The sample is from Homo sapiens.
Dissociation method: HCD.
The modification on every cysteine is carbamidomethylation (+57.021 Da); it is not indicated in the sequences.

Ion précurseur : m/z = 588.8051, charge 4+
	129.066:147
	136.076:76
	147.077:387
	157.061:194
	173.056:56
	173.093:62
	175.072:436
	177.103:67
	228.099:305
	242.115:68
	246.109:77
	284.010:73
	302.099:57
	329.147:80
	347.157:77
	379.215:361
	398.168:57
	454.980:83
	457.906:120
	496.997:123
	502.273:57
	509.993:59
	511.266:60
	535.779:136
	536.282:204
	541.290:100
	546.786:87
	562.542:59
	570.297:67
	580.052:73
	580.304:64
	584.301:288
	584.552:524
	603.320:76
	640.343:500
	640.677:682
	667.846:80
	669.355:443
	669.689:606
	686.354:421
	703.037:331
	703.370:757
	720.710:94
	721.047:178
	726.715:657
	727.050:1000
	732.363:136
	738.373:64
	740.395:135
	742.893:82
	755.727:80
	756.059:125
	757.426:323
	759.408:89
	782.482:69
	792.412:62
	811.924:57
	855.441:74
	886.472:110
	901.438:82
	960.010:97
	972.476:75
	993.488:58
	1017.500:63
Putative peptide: SSATSPISHLPGSLMEPVEKER (99%)
PTMs: none | Monoisotopic mass: 2351.1791 Da | Mass error: +5.2 ppm | Explained intensity: 78% | Backbone bonds with an ion: 12 of 21 | Taxon: Homo sapiens | Neutral mass: 2351.191 Da | Order taken from the database: P6-I7, P11-L14, P17-R22
Peak labels:
	129.066:147 none
	136.076:76 none
	147.077:387 a2
	157.061:194 b2-H2O
	173.056:56 none
	173.093:62 internal-AT
	175.072:436 b2
	177.103:67 none
	228.099:305 b3-H2O
	242.115:68 internal-PGS
	246.109:77 b3
	284.010:73 none
	302.099:57 none
	329.147:80 b4-H2O
	347.157:77 b4
	379.215:361 y6^2+
	398.168:57 none
	454.980:83 none
	457.906:120 y12^3+
	496.997:123 none
	502.273:57 none
	509.993:59 none
	511.266:60 none
	535.779:136 none
	536.282:204 none
	541.290:100 y14^3+
	546.786:87 none
	562.542:59 none
	570.297:67 y15^3+
	580.052:73 none
	580.304:64 none
	584.301:288 p-H2O^4+
	584.552:524 p-NH3^4+
	603.320:76 none
	640.343:500 y17^3+
	640.677:682 y17^3+ iso1
	667.846:80 none
	669.355:443 y18^3+
	669.689:606 y18^3+ iso1
	686.354:421 y12^2+
	703.037:331 y19^3+
	703.370:757 y19^3+ iso1
	720.710:94 none
	721.047:178 none
	726.715:657 y20^3+
	727.050:1000 y20^3+ iso1
	732.363:136 none
	738.373:64 none
	740.395:135 y6-NH3
	742.893:82 y13^2+
	755.727:80 y21^3+
	756.059:125 y21^3+ iso1
	757.426:323 y6
	759.408:89 none
	782.482:69 none
	792.412:62 none
	811.924:57 none
	855.441:74 none
	886.472:110 y7
	901.438:82 none
	960.010:97 y17^2+
	972.476:75 none
	993.488:58 none
	1017.500:63 y8